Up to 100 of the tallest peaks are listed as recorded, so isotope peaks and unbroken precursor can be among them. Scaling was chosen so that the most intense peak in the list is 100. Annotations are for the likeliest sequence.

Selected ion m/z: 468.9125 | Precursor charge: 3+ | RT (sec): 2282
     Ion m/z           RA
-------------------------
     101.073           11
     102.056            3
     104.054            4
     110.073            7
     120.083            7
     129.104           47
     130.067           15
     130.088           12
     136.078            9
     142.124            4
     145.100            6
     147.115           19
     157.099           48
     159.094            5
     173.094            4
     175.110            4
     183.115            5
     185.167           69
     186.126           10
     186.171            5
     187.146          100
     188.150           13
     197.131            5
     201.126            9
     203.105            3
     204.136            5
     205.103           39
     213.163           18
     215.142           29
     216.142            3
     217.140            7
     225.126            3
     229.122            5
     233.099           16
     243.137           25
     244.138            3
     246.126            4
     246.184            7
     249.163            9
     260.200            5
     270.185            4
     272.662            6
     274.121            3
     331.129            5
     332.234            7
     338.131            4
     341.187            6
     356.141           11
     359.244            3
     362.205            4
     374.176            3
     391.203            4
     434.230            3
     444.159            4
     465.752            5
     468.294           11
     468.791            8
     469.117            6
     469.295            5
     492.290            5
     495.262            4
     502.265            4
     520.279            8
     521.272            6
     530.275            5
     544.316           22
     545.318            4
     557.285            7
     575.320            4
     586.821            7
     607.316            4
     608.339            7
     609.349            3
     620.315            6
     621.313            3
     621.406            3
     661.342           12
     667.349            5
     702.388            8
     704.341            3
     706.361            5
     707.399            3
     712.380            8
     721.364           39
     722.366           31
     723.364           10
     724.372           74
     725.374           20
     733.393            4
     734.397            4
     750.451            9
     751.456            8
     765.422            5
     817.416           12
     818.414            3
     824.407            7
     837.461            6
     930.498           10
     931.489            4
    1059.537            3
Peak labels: imm E = 102.056; imm M = 104.054; y1-H2O = 129.104; y1-NH3 = 130.088; y1 = 147.115; y2-H2O = 186.126; y2 = 204.136; a2 = 205.103; b2 = 233.099; y5²⁺ = 272.662; y3 = 332.234; y9²⁺ = 465.752; y10-H2O²⁺ = 521.272; y10²⁺ = 530.275; y5 = 544.316; y5+i = 545.318; y11²⁺ = 586.821; y7 = 702.388; y8 = 817.416; y8+i = 818.414; y9 = 930.498; y10 = 1059.537
Best candidate: TMIELDGTPN[Deamidated]KGK
Match confidence: 98%
Other possibilities: nothing close
Modified residues: deamidation on N10
Molecular formula: C59H101N15O22S
Theoretical neutral mass: 1403.6966 Da
Bonds covered: 9 of 12
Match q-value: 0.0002
Observed mass: 1403.716 Da
Residues whose order the peaks leave open: T1-M2, G7-T8, P9-N10

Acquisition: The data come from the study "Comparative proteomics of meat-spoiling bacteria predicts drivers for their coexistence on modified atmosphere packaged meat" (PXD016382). Sample details: material: bacterial cells; medium: meat simulation medium; time: exponential growth phase. Digestion enzyme: trypsin. Peptides were fragmented with HCD and the spectra were recorded on Q Exactive HF-X.